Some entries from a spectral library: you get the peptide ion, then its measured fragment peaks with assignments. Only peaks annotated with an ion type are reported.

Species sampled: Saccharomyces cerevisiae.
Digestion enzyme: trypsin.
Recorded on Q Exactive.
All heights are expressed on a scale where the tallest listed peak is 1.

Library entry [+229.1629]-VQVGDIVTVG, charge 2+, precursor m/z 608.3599
[175.108, 0.06] "y2"
[230.171, 0.59] "cleaved tag"
[272.125, 0.03] "VGD internal"
[301.245, 0.04] "a1"
[329.240, 0.08] "b1"
[457.299, 0.17] "b2"
[556.365, 0.08] "b3"
[613.389, 0.07] "b4"
[728.416, 1.00] "b5"
[813.504, 0.04] "a6"
[841.501, 0.25] "b6"
[940.570, 0.05] "b7"
[1023.605, 0.10] "b8-H2O"
Probability correct: 0.99

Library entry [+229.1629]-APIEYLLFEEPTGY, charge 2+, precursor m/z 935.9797
[120.081, 0.40] "imm F"
[136.076, 0.24] "imm Y"
[159.077, 0.08] "TG internal"
[171.113, 0.36] "PT-CO internal"
[181.098, 0.10] "PT-H2O internal"
[182.082, 0.18] "y1"
[199.108, 0.48] "PT internal"
[230.171, 0.26] "cleaved tag"
[277.119, 0.13] "FE internal"
[301.208, 0.33] "b1"
[340.152, 0.19] "y3"
[340.188, 0.14] "PIE internal"
[437.205, 0.28] "y4"
[503.249, 0.09] "PIEY internal"
[511.344, 0.18] "b3"
[640.389, 0.73] "b4"
[775.454, 0.20] "a5"
[803.451, 1.00] "b5"
[888.540, 0.09] "a6"
[916.536, 0.66] "b6"
[1029.620, 0.28] "b7"
Probability correct: 0.99